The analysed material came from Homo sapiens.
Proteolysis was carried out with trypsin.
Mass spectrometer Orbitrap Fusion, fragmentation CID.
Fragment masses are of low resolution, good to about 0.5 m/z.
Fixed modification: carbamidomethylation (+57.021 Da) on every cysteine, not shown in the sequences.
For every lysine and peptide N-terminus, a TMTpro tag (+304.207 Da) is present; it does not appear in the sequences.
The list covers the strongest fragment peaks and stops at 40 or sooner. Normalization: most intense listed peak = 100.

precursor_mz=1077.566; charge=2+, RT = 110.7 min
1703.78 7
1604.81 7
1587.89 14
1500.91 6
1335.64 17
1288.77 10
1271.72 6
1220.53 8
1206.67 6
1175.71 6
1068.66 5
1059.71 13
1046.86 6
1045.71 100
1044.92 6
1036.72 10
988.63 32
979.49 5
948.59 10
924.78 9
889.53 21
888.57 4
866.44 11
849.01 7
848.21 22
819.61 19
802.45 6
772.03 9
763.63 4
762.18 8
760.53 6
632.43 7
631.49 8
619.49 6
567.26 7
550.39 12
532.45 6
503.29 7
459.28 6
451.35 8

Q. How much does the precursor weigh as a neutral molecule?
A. 2153.117 Da, where the mass equals 2 times (m/z − 1.00728).

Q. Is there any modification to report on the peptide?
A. Modified: yes (oxidation on M1).

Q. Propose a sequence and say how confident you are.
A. M(ox)DSPDINIEGPDVK (99%)

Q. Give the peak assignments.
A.
  451.35 y1 +K
  550.39 y2 +V
  819.61 y5 +GPD
  948.59 y6 +E
  1175.71 y8 +NI
  1288.77 y9 +I
  1500.91 y11 +PD
  1587.89 y12 +S
  567.26 b2 +M(ox)D
  866.44 b5 +SPD
  979.49 b6 +I
  1206.67 b8 +NI
  1335.64 b9 +E
  1604.81 b12 +GPD
  1703.78 b13 +V
  532.45 y2-H2O
  802.45 y5-NH3
  1271.72 y9-NH3
  1068.66 p-H2O^2

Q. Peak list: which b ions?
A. b2, b5, b6, b8, b9, b12 and b13.